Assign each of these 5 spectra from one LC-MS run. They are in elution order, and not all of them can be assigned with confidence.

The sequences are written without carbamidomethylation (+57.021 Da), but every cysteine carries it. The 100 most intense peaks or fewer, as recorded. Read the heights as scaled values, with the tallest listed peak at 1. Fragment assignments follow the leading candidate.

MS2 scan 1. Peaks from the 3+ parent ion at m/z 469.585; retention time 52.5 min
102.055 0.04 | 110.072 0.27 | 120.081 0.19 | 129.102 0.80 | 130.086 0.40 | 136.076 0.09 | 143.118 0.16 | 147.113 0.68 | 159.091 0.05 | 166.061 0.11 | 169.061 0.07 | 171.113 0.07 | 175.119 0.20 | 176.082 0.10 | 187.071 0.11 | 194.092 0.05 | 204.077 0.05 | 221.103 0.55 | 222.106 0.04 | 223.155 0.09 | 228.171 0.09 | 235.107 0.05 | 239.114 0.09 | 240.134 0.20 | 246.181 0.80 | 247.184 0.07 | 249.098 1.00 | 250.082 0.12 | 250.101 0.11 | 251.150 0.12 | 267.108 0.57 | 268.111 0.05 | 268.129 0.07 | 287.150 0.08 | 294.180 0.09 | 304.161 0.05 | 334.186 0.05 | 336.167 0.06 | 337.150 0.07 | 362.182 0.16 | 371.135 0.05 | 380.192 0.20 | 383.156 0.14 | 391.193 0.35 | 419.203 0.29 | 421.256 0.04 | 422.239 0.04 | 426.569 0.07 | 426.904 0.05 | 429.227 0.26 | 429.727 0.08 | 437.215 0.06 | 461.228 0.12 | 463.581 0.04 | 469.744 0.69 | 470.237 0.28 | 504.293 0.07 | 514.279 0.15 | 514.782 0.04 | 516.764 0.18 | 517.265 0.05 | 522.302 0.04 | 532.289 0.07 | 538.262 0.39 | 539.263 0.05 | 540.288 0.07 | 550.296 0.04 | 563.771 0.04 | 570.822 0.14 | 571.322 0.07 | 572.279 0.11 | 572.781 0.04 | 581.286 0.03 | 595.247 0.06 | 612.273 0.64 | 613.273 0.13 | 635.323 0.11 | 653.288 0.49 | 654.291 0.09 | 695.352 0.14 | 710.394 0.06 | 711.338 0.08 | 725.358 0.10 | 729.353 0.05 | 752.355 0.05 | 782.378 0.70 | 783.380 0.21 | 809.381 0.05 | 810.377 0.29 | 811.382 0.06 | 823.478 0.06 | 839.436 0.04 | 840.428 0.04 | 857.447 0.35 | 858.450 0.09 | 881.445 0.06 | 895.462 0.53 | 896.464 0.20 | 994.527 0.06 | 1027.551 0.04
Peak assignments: no assignments
Shortlist: no peptide assigned

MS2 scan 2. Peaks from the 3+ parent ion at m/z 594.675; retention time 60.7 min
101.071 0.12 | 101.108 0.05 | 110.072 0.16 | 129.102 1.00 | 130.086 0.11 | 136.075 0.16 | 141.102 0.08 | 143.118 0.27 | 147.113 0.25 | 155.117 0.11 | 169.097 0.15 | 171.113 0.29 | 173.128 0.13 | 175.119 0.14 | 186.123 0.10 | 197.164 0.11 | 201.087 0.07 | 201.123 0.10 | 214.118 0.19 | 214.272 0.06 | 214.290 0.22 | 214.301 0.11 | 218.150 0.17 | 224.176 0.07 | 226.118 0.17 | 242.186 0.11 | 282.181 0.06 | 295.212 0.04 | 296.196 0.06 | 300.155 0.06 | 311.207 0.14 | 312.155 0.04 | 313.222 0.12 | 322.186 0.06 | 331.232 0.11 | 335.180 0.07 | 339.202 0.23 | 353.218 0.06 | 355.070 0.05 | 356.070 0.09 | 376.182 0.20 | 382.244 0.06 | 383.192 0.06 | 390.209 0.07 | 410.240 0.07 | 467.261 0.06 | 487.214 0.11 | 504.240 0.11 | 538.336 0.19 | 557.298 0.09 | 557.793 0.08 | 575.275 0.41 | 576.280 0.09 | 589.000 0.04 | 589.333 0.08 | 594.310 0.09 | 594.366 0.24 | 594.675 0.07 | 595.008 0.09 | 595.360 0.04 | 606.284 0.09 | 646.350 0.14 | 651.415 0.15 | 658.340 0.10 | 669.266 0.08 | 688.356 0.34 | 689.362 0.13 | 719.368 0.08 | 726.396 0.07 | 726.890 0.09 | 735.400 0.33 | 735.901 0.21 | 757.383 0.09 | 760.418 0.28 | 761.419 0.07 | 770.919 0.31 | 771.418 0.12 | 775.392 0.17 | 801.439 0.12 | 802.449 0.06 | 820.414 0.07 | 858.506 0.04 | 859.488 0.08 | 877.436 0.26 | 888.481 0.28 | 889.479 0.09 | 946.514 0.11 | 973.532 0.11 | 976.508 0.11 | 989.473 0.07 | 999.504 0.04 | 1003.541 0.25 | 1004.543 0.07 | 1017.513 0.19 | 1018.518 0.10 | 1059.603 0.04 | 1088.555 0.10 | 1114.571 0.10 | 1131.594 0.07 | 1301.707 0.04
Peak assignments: 101.07 Imm-Q, 101.11 a1, 129.10 y1-H2O, 130.09 y1-NH3, 147.11 y1, 201.12 y2-NH3, 218.15 y2, 224.18 b2-H2O, 226.12 internal PAG, 242.19 b2, 282.18 internal LAP, 295.21 b3-H2O, 296.20 b3-NH3, 300.16 internal DIA, 313.22 b3, 331.23 y3, 339.20 internal PAGI, 353.22 internal LAPA, 410.24 b9-NH3^2, 467.26 internal PAGIQ, 538.34 b6, 557.30 y5-H2O, 557.79 y11-NH3^2, 589.00 parent-NH3^3, 594.68 parent^3, 595.01 parent^3 13C, 651.42 b7, 726.40 b15^2, 726.89 y15-NH3^2, 735.40 y15^2, 735.90 y15^2 13C, 760.42 y7, 761.42 y7 13C, 770.92 y16^2, 771.42 y16^2 13C, 859.49 y8, 946.51 y9, 1003.54 y10, 1004.54 y10 13C, 1114.57 y11-NH3, 1131.59 y11, 1301.71 y13
Shortlist:
1. KLAPAGIQGSVGKD[+14.0157]DIAK: 55%
2. KLAPAGIQGSVGK[+14.0157]DDIAK: 30%
3. KLAPAGIQGSVGKDD[+14.0157]IAK: 5%
Too few site-determining ions to place the modification firmly.

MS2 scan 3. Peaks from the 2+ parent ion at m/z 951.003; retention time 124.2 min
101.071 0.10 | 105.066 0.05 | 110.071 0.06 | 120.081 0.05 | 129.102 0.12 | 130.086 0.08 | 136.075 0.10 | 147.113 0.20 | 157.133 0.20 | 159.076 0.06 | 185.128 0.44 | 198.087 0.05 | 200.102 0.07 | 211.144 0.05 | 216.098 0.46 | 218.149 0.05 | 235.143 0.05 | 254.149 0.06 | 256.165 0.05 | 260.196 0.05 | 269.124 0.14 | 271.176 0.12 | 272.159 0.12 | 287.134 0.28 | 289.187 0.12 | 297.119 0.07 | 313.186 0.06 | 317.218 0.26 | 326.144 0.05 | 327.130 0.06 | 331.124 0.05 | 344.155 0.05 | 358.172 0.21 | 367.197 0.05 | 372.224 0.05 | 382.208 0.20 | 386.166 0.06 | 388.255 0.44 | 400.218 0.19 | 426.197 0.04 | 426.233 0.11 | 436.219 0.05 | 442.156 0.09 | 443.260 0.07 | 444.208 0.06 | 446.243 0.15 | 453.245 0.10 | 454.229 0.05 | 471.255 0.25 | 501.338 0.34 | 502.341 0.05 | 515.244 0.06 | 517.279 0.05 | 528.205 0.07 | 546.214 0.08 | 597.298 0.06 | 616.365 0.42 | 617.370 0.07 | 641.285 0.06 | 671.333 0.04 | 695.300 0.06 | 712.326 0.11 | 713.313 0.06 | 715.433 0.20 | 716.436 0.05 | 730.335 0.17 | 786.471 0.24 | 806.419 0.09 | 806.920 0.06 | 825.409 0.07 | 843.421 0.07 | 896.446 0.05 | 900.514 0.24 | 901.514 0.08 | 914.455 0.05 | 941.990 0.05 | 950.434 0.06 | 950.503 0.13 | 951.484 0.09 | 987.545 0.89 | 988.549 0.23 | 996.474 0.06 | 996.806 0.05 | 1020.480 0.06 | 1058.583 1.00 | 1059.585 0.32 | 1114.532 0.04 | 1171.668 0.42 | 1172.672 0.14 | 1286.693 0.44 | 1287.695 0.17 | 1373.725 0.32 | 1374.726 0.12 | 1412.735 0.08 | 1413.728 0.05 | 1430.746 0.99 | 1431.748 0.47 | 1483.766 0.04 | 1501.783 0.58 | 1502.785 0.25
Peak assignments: no assignments
Shortlist: not identified

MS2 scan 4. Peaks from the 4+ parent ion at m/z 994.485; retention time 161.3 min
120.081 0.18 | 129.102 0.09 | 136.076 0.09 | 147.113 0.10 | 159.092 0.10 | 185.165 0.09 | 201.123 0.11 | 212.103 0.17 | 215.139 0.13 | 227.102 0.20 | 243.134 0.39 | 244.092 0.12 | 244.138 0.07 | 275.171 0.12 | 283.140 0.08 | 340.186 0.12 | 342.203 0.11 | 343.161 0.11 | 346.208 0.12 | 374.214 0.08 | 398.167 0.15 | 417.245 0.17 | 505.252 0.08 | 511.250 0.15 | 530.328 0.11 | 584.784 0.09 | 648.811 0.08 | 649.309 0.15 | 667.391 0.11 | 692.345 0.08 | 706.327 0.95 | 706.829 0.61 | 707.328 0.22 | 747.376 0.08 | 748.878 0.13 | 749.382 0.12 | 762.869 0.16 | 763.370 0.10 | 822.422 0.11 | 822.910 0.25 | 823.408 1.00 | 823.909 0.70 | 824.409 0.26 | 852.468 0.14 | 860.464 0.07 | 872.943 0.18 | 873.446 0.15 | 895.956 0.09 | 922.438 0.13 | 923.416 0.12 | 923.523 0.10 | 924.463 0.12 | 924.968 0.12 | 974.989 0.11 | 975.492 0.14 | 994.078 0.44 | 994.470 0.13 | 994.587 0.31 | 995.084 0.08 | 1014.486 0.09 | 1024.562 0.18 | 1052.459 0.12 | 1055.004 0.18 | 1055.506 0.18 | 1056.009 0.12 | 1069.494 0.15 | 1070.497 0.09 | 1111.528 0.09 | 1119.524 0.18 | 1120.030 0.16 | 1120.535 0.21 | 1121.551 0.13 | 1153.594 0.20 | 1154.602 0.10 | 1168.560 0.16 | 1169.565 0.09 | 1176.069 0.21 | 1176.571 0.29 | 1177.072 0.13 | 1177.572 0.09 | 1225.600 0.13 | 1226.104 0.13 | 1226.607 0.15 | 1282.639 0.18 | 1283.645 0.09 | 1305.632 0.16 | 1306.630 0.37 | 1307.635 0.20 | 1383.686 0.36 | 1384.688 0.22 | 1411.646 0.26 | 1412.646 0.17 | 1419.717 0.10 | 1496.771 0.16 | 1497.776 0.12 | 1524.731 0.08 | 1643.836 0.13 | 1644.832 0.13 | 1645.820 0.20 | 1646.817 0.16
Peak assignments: 120.08 Imm-F, 129.10 y1-H2O, 136.08 Imm-Y, 147.11 y1, 275.17 y2, 398.17 b3-H2O, 648.81 y11^2, 649.31 y11^2 13C, 692.35 b12^2, 823.41 b14^2, 823.91 b14^2 13C, 824.41 b14^2 13C2, 1014.49 b8, 1225.60 y10, 1226.61 y10 13C, 1383.69 b12, 1384.69 b12 13C, 1645.82 b14, 1646.82 b14 13C
Shortlist:
1. MFHENELLVRGGVYQIDDVNAAGFALYTDACINQK isolated at M+3: 60%

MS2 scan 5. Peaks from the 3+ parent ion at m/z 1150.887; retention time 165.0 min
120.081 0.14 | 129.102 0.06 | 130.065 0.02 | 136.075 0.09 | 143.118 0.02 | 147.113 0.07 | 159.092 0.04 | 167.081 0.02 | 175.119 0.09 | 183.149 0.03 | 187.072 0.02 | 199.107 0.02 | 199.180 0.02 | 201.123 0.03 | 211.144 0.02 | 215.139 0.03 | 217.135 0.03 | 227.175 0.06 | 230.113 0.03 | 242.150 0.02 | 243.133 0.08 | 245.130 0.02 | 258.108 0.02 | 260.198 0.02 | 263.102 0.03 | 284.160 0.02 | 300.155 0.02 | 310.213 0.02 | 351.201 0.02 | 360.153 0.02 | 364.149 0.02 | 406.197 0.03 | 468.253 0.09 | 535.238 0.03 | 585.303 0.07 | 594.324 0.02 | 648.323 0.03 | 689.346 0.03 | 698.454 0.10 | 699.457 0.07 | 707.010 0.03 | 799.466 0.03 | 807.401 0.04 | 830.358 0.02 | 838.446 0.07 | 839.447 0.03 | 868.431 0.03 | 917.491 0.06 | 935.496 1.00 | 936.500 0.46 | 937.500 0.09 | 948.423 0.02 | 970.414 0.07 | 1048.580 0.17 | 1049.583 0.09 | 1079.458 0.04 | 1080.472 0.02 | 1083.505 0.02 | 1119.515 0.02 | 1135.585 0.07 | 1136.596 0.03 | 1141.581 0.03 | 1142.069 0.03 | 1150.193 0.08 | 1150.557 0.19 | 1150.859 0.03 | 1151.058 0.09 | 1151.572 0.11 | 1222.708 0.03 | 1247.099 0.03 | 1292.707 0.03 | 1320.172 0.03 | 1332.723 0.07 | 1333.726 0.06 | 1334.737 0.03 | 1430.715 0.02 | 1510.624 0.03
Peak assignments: 120.08 Imm-F, 129.10 y1-H2O, 136.08 Imm-Y, 147.11 y1, 183.15 internal IP-CO, 199.18 internal LL-CO, 211.14 internal IP, 215.14 a2, 217.14 internal ML-CO, 227.18 internal LL, 243.13 b2, 245.13 internal ML, 263.10 internal FD, 351.20 y3, 364.15 internal TFD, 406.20 b3, 468.25 y9^2, 535.24 b4, 585.30 internal PPFSGV, 594.32 y6, 648.32 b5, 830.36 b14-H2O^2, 838.45 y8, 839.45 y8 13C, 917.49 y9-H2O, 935.50 y9, 936.50 y9 13C, 937.50 y9 13C2, 970.41 b16^2, 1048.58 y10, 1049.58 y10 13C, 1079.46 b18^2, 1292.71 y12
Shortlist:
1. IEYELLDGTM[+15.9949]HEETFDFAMLIPPFSGVGFK isolated at M+1: 90%

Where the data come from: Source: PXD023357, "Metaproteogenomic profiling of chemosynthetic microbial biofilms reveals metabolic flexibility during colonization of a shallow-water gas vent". Experimental condition: organism: microbial mat metagenome (Epsilon- and Gammaproteobacteria); material: filamentous microbial biofilm; setting: shallow-water marine gas vent, about 3 m depth; extract: total protein, Laemmli buffer and urea, in-gel trypsin digest; method: label-free nanoLC-MS/MS, C18, Q Exactive HF, data-dependent acquisition. Proteolysis: trypsin.